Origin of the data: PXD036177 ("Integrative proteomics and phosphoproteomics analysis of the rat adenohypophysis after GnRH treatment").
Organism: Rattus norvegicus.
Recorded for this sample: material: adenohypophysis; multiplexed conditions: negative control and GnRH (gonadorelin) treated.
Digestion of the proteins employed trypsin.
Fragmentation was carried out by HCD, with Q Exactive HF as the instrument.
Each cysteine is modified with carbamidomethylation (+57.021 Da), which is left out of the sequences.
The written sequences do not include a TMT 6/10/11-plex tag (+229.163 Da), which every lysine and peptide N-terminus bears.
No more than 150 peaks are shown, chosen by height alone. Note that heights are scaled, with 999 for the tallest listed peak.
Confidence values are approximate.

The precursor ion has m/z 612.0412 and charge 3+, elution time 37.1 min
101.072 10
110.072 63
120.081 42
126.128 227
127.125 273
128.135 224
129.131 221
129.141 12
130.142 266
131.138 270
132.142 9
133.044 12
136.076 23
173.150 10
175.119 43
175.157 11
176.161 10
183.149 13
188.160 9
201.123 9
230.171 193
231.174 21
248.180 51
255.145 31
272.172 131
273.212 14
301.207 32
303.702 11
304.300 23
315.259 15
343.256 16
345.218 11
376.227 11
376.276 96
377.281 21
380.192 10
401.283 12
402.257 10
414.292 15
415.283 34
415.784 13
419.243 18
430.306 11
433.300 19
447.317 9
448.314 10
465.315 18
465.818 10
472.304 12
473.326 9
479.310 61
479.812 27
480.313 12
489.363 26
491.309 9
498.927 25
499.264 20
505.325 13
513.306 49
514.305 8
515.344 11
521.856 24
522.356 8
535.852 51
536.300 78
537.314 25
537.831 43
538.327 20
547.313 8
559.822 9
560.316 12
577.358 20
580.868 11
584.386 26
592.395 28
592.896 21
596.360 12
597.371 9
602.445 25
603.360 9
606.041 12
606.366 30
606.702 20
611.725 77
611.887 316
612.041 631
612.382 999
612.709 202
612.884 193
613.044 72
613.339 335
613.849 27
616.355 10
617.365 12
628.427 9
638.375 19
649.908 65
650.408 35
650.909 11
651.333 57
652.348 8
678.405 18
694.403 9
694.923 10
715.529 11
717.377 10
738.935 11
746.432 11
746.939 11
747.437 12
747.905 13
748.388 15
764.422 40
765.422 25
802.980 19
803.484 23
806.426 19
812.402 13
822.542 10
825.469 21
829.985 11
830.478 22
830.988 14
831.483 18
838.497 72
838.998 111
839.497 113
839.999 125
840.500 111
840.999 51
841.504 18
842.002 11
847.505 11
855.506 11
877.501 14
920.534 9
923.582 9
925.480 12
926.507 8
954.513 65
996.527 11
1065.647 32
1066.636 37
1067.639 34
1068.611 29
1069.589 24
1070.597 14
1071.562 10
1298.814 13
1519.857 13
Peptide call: LKEQLLDCK (firm, 99%)
Mods: only the fixed ones
Elemental formula: C73[13C]12H147N16[15N]3O22S
Bonds covered: 7 of 8
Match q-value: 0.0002
Neutral mass: 1833.102 Da
Order not shown by the fragments: K2-E3
Annotated peaks:
612.382,precursor+++ M+1
612.041,precursor+++
127.125,tag reporter
131.138,tag reporter
130.142,tag reporter
126.128,tag reporter
128.135,tag reporter
129.131,tag reporter
230.171,tag ion
376.276,y1
536.300,y2
649.908,b7++
479.310,b4++
651.333,y3
535.852,b5++
764.422,y4
650.408,b7++ M+1
415.283,b3++
606.366,precursor-NH3+++
592.395,b6++
479.812,b4++ M+1
765.422,y4 M+1
592.896,b6++ M+1
377.281,y1 M+1
231.174,tag ion M+1
606.702,precursor-NH3+++ M+1
343.256,b1
315.259,a1
877.501,y5
415.784,b3++ M+1
1298.814,b7
133.044,Imm-C(cam)
129.141,tag reporter
747.437,y8++ M+2
480.313,b4++ M+2
606.041,precursor-H2O+++
746.432,y8++
650.909,b7++ M+2
746.939,y8++ M+1
101.072,Imm-Q
132.142,tag reporter M+1